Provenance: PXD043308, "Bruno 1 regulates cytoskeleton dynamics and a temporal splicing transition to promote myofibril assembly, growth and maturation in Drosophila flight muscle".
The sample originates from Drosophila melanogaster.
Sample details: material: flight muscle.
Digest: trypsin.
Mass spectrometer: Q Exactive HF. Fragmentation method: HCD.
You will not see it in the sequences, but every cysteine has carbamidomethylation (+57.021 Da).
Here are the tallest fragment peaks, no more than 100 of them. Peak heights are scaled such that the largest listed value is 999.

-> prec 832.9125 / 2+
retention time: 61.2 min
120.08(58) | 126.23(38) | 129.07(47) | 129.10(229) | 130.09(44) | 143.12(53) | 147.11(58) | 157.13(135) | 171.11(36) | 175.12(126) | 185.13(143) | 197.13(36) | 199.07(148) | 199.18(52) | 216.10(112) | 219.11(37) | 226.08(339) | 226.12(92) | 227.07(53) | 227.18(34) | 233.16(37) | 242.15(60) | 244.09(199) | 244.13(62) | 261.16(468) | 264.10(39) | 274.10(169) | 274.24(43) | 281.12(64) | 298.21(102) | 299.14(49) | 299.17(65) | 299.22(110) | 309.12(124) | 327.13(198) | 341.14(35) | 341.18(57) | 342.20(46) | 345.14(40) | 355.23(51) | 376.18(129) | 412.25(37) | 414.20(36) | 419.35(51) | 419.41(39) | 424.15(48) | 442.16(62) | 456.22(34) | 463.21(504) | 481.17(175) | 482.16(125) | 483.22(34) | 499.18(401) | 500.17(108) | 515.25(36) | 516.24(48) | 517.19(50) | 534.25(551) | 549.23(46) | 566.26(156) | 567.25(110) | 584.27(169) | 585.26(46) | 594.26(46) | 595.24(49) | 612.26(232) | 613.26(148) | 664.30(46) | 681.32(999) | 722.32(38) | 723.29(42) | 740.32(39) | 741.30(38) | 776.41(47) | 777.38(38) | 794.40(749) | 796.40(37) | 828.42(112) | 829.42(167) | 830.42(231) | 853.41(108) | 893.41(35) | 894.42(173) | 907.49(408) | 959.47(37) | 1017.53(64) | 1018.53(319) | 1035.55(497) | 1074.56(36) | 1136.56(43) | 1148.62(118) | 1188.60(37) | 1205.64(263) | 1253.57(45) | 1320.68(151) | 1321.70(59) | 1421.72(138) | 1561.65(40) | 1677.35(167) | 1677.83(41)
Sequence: ENTDGIQIIFASDNK (confident, 99%)
Modifications: none
Elemental formula: C71H113N19O27
Calculated mass: 1663.8053 Da
Matched intensity: 69%
Cleavages seen: 13 of 14
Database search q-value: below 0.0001
Matched peaks:
147.11,y1
261.16,y2
376.18,y3
463.21,y4
534.25,y5
681.32,y6
794.40,y7
907.49,y8
1035.55,y9
1148.62,y10
1205.64,y11
1320.68,y12
1421.72,y13
244.09,b2
345.14,b3
517.19,b5
129.10,y1-H2O
130.09,y1-NH3
244.13,y2-NH3
516.24,y5-H2O
664.30,y6-NH3
776.41,y7-H2O
777.38,y7-NH3
1017.53,y9-H2O
1018.53,y9-NH3
226.08,b2-H2O
227.07,b2-NH3
327.13,b3-H2O
442.16,b4-H2O
499.18,b5-H2O
500.17,b5-NH3
612.26,b6-H2O
613.26,b6-NH3
740.32,b7-H2O
741.30,b7-NH3
853.41,b8-H2O
216.10,a2
143.12,int(GI-CO)
171.11,int(GI)
199.18,int(II-CO)
219.11,int(FA)
227.18,int(II)
242.15,int(IQ)
274.10,int(TDG)
299.17,int(GIQ)
355.23,int(IQI)
412.25,int(GIQI)
414.20,int(DGIQ)
120.08,F immonium